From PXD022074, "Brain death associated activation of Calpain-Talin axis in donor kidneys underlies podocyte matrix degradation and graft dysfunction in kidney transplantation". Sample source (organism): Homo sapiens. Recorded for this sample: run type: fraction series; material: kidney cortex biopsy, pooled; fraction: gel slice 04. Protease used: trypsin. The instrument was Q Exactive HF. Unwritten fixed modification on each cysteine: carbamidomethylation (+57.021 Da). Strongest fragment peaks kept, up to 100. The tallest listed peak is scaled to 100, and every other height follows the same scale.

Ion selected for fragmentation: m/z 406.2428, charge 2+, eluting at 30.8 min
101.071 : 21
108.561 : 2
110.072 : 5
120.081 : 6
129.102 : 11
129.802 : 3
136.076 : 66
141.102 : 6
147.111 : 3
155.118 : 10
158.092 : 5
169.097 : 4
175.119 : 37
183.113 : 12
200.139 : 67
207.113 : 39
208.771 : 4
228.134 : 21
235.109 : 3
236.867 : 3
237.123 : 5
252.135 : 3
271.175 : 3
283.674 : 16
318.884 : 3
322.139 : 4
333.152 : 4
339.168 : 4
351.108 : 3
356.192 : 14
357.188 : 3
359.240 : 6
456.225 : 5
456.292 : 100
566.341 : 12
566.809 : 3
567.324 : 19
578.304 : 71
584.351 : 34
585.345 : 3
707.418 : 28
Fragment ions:
101.071,immonium Q
141.102,internal PA-CO
158.092,y1-NH3
169.097,internal PA
175.119,y1
200.139,a2
228.134,b2
271.175,y2-NH3
339.168,b3-NH3
356.192,b3
359.240,y3
456.292,y4
567.324,y5-NH3
584.351,y5
Best match: NLQPALR
Chance of being right: 0.95
Modified residues: none | Monoisotopic mass: 810.4712 Da | Cleavages seen: 4 of 6 | Protein's organism: Homo sapiens